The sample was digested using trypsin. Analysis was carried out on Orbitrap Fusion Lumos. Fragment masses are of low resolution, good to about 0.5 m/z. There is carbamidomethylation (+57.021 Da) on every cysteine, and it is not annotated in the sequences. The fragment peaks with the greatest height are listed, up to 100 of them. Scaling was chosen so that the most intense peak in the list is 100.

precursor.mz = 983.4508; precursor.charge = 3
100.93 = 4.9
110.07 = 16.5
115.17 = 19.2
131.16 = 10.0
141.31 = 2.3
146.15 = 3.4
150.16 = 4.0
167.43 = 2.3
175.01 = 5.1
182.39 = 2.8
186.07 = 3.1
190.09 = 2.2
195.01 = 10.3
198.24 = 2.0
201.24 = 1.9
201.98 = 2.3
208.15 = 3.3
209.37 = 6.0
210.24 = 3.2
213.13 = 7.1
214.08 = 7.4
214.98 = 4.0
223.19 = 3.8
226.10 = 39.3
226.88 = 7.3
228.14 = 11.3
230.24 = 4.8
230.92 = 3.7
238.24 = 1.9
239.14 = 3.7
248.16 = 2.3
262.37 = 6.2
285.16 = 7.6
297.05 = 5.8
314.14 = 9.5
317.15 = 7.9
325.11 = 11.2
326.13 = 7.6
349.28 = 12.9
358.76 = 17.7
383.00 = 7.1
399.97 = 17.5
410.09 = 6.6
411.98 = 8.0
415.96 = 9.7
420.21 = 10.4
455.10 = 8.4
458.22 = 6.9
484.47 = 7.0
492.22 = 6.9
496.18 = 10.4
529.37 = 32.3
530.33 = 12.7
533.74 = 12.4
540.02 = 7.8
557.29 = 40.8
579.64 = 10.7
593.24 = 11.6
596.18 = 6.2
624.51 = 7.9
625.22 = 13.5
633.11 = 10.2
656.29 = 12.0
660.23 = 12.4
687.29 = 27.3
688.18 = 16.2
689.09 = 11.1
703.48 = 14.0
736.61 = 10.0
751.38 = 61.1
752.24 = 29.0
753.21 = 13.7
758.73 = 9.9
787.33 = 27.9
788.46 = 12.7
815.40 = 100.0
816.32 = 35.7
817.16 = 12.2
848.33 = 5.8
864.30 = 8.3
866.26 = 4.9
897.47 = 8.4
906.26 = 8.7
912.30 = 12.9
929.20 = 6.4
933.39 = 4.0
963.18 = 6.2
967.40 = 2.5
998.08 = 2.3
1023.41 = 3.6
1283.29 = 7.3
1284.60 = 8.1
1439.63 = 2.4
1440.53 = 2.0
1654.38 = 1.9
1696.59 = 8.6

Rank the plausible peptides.
- RQEDGTQPQVNGQQVGCVTDGHHASSR	99%

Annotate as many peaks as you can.
- imm. H, 110.07
- b2, 285.16
- y3, 349.28
- y4, 420.21
- y9 2+, 484.47
- b4, 529.37
- b4 isotope, 530.33
- y10 2+, 533.74
- y5, 557.29
- b12 2+, 656.29
- b6, 687.29
- y7, 751.38
- y7 isotope, 752.24
- a7, 787.33
- b7, 815.40
- b7 isotope, 816.32
- b8, 912.30
- y9, 967.40
- b9-NH3, 1023.41

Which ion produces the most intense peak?
m/z 815.40 is due to b7, that is, the first 7 residues (RQEDGTQ), charge 1+.

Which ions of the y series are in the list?
y3, y4, y5, y7, y9 and y10.

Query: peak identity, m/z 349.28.
Peak at m/z 349.28, assigned y3: the last 3 residues (SSR), charge 1+.

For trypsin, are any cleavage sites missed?
1, located after R1.